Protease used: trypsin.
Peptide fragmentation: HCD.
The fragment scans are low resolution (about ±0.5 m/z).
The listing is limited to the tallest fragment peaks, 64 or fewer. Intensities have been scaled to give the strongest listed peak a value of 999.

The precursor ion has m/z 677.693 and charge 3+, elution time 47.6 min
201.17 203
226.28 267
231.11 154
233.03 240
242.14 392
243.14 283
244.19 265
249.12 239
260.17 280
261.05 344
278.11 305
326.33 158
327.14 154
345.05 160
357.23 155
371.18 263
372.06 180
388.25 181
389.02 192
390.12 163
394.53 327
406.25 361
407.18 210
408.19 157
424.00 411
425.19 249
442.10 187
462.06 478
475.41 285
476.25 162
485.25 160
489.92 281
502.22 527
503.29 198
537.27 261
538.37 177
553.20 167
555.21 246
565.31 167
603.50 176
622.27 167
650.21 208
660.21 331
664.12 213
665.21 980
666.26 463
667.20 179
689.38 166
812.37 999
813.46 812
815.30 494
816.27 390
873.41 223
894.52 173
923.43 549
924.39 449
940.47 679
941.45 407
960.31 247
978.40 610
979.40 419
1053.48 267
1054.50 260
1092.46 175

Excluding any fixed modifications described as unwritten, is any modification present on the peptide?
No modifications to list.

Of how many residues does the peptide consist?
Residue count: 16.

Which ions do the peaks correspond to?
y2 +LK (260.17); y3 +Q (388.25); y4 +N (502.22); y5 +Y (665.21); y6 +F (812.37); y7 +Q (940.47); y8 +L (1053.48); b3 +LDK (357.23); b5 +PT (555.21); b5++ (278.11); b7 +PY (815.30); b8 +Y (978.40); b8++ (489.92); y2-H2O (242.14); y3-NH3 (371.18); y4-NH3 (485.25); y7-NH3 (923.43); b5-H2O or b9-H2O++ (537.27); y4 iso1 (503.29); y5 iso1 (666.26); y7 iso1 (941.45); b8 iso1 (979.40)

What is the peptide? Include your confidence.
LDKPTPYYLQFYNQLK (99%)

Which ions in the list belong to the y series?
y2, y3, y4, y5, y6, y7 and y8.

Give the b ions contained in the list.
b3, b5, b7 and b8.

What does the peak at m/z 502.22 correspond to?
Identity of m/z 502.22: y4 - the last 4 residues (NQLK), charge 1+.

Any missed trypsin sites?
Zero missed sites.